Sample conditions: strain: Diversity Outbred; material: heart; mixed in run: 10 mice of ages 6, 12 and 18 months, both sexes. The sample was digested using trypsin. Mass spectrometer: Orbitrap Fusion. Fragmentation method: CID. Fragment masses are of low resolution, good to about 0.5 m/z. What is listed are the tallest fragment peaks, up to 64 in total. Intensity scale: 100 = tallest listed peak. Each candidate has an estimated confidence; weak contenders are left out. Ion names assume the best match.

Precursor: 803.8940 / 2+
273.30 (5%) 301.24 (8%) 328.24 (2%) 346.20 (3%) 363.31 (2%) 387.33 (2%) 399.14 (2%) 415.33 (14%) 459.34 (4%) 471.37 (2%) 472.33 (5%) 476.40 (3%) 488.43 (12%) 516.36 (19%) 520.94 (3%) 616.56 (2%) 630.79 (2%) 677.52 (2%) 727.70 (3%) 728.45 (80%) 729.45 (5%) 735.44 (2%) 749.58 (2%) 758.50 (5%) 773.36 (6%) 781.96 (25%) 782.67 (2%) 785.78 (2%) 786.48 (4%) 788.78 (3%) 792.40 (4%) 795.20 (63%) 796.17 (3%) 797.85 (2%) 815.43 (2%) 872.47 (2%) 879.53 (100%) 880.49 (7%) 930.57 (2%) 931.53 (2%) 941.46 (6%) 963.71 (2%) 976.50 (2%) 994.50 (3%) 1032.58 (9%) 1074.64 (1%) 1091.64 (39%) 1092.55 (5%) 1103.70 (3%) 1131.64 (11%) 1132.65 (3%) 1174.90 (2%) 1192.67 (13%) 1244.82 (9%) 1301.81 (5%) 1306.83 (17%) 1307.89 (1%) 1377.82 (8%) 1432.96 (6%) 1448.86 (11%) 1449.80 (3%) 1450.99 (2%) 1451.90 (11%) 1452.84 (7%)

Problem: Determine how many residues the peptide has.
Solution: The peptide is 13 residues long.

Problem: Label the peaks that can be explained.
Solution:
- y3, 363.31
- y4, 476.40
- y7, 792.40
- y8, 879.53
- y9, 994.50
- y10, 1091.64
- y11, 1192.67
- y12, 1306.83
- b1, 301.24
- b2, 415.33
- b3, 516.36
- b5, 728.45
- b6, 815.43
- b7, 872.47
- b8, 1032.58
- b9, 1131.64
- b10, 1244.82
- b11, 1301.81
- y3-17, 346.20
- y4-17, 459.34
- y9-18, 976.50
- a1, 273.30
- a2, 387.33
- a3, 488.43
- a9, 1103.70
- precursor-18^2, 795.20
- b5 13C, 729.45
- y8 13C, 880.49
- y10 13C, 1092.55
- b9 13C, 1132.65
- y12 13C, 1307.89

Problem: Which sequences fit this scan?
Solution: [TMT6plex]-ANTPDSGC[Carbamidomethyl]VLGMR - 99%

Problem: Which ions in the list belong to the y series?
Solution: y3, y4, y7, y8, y9, y10, y11 and y12.

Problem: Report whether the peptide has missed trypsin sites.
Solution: The peptide contains none.